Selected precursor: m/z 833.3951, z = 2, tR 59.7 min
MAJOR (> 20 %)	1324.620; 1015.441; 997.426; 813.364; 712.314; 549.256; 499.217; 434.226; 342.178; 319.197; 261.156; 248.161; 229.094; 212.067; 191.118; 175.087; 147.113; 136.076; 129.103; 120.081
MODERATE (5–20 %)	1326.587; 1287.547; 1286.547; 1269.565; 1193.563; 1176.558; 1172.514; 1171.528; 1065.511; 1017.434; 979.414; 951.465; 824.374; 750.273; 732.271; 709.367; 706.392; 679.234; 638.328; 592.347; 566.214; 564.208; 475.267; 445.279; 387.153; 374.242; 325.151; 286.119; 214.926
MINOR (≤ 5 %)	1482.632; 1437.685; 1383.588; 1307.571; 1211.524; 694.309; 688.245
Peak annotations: 120.081 imm F, 129.103 y1-18, 147.113 y1, 212.067 b2-17, 229.094 b2, 261.156 y2, 325.151 b3-17, 342.178 b3, 374.242 y3, 445.279 y4, 592.347 y5, 706.392 y6, 951.465 y8, 1065.511 y9, 1176.558 y10-17, 1193.563 y10, 1307.571 y11-17, 1324.620 y11, 1437.685 y12
Peptide call: NNLMQNNMNFALNK
Confidence in the match: very high, 99%
PTMs: none; Calculated mass: 1664.7763 Da; Mass error: -0.4 ppm; Backbone bonds with an ion: 11 of 13; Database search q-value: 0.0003; Protein's organism: Plasmodium falciparum; Measured neutral mass: 1664.776 Da; Order not fixed by the main ion series: N7-M8

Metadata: Derived from Plasmodium falciparum 3D7. Sample details: strain: 3D7. Enzyme used for proteolysis: trypsin. The instrument was Q Exactive HF-X, and the fragmentation method was HCD.